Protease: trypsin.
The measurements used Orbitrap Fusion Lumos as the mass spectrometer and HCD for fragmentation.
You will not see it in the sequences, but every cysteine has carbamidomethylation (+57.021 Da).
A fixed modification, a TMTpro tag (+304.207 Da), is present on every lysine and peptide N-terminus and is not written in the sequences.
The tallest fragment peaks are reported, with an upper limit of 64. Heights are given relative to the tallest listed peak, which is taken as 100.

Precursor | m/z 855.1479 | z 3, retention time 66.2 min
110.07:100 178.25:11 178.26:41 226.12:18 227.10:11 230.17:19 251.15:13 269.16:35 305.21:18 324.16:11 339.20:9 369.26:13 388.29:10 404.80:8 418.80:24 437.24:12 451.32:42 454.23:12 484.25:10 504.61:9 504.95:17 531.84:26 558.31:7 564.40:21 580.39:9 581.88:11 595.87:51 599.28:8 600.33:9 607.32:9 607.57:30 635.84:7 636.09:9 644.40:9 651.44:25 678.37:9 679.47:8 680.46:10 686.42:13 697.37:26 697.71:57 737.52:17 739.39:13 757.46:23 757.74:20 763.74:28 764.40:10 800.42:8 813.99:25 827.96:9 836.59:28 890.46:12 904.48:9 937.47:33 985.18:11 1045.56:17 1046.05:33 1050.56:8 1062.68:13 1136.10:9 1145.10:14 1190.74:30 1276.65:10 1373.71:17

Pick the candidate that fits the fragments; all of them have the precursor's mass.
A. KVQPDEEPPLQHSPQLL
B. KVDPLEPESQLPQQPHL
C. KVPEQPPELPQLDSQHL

KVPEQPPELPQLDSQHL, listed as C.

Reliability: 0.99
Interpreted peaks: imm. H (110.07), internal-QP (226.12), internal-PE (227.10), y2-H2O (251.15), y2 (269.16), whole tag (305.21), internal-PPE (324.16), internal-LPQ (339.20), b1²⁺ (369.26), b2²⁺ (418.80), internal-PPEL (437.24), internal-VPEQ (454.23), y4 (484.25), b4²⁺ (531.84), b5²⁺ (595.87), y5 (599.28), b6²⁺ (644.40), b1 (737.52), b8²⁺ (757.46), b9²⁺ (813.99), b2 (836.59), y8 (937.47), y9 (1050.56), b4 (1062.68), b5 (1190.74), y11 (1276.65), y12 (1373.71)